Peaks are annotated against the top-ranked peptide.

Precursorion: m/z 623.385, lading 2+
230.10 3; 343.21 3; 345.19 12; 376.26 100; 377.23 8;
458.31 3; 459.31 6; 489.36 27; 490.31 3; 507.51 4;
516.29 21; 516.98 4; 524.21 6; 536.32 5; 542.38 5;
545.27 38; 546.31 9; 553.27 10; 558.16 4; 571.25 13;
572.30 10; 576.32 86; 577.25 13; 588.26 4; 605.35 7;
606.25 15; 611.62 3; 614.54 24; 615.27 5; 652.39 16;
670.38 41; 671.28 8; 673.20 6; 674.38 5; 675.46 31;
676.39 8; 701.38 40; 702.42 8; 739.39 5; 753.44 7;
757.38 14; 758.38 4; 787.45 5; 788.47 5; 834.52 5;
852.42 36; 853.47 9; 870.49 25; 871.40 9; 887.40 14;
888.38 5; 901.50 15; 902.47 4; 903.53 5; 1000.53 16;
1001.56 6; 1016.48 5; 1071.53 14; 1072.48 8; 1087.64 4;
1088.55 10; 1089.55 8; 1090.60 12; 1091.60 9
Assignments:
* 376.26 = y1
* 489.36 = y2
* 576.32 = y3
* 675.46 = y4
* 903.53 = y6
* 516.29 = y7++
* 343.21 = b3
* 458.31 = b4
* 571.25 = b5
* 670.38 = b6
* 757.38 = b7
* 870.49 = b8
* 553.27 = b5-H2O
* 652.39 = b6-H2O
* 739.39 = b7-H2O
* 852.42 = b8-H2O
* 614.54 = prec-H2O++
* 377.23 = y1 iso1
* 490.31 = y2 iso1
* 577.25 = y3 iso1
* 671.28 = b6 iso1
* 676.39 = y4 iso1
* 758.38 = b7 iso1
* 871.40 = b8 iso1
Matches:
  TIQDLVSLK(+229.16)	very strong, 99%
Mods: a TMT 6/10/11-plex tag on K9
Calculated monoisotopic mass: 1244.7543 Da
Share of listed intensity explained: 59%

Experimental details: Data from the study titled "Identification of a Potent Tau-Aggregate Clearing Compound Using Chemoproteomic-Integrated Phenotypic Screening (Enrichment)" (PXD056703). Organism: Homo sapiens. Chemoproteomic target identification for a tau-aggregate clearing compound: SH-SY5Y cells were treated with photoaffinity/alkyne probe compounds with or without excess competitor compound, and probe-labelled proteins were enriched and quantified by TMT multiplexing. The study aims to find the protein targets (e.g. ER thioredoxin-domain proteins) that mediate tau aggregate clearance. Digested with trypsin. Which instrument and fragmentation? Orbitrap Fusion Lumos and CID. Expect fragment mass errors of up to 0.5 m/z.